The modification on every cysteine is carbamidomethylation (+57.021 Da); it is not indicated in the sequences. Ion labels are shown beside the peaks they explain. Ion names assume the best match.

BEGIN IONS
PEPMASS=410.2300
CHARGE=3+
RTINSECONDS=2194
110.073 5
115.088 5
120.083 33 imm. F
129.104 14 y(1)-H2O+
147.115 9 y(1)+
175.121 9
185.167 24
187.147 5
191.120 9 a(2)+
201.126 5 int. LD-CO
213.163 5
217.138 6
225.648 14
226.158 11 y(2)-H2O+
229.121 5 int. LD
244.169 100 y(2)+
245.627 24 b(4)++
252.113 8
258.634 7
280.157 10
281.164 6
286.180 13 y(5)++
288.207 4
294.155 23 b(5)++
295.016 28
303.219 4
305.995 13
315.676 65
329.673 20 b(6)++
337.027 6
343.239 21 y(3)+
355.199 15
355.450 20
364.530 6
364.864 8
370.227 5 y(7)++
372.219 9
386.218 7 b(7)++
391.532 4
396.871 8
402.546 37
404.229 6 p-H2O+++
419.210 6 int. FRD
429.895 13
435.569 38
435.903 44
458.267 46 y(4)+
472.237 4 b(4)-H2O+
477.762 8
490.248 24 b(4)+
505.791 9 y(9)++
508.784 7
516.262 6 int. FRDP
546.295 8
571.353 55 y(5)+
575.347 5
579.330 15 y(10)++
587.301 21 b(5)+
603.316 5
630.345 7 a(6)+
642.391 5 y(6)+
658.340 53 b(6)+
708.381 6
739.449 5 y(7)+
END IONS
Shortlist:
- AFRDPALDVPK (confident, 99%)
Calculated mass: 1227.6612 Da
Mass error: +5.7 ppm
Intensity explained: 54%
Taxon: Homo sapiens
Neutral mass: 1227.668 Da
Order not fixed by the main ion series: R3-D4

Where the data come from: Species sampled: Homo sapiens. Fragmented using HCD.